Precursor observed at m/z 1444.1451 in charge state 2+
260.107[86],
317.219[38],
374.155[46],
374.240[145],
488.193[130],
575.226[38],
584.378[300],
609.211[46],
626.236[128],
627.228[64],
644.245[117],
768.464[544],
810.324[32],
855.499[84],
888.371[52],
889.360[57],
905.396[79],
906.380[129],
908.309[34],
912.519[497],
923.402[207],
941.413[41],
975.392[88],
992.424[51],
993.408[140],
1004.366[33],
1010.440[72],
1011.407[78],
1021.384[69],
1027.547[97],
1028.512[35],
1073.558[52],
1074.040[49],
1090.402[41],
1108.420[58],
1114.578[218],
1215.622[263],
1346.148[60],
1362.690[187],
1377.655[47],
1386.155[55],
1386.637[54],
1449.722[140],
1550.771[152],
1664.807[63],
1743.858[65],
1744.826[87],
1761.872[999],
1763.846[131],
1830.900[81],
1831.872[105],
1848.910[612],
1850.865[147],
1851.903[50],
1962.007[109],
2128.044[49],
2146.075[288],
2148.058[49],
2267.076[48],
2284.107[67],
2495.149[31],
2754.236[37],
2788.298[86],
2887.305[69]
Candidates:
1. MQNNSS(ph)PSISPNTSFTSDGSPSPLGGIK (near certain, 98%)
Modified residues: phosphorylation on S6
Calculated mass: 2886.2743 Da
Intensity explained: 72%
Bonds covered: 21 of 27
Organism: Homo sapiens
Precursor neutral mass: 2886.276 Da
Stretches of unproven order: M1-Q2, P7-S8, P21-S22, P23-L24, G26-K28
Fragment annotation:
m/z 260.107: b2
m/z 317.219: y3
m/z 374.155: b3
m/z 374.240: y4
m/z 488.193: b4
m/z 575.226: b5
m/z 584.378: y6
m/z 644.245: b6-H3PO4
m/z 768.464: y8
m/z 855.499: y9
m/z 908.309: b8-H2O
m/z 912.519: y10
m/z 941.413: b9-H3PO4
m/z 1021.384: b9-H2O
m/z 1027.547: y11
m/z 1108.420: b10-H2O
m/z 1114.578: y12
m/z 1215.622: y13
m/z 1362.690: y14
m/z 1449.722: y15
m/z 1550.771: y16
m/z 1664.807: y17
m/z 1743.858: y18-H2O
m/z 1744.826: y18-NH3
m/z 1761.872: y18
m/z 1830.900: y19-H2O
m/z 1831.872: y19-NH3
m/z 1848.910: y19
m/z 1962.007: y20
m/z 2128.044: y22-H2O
m/z 2146.075: y22
m/z 2887.305: parent

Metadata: Biological source: Homo sapiens. Proteolysis was carried out with trypsin. Spectra from Q Exactive HF-X. Note that fragments of known charge are reported as if singly charged.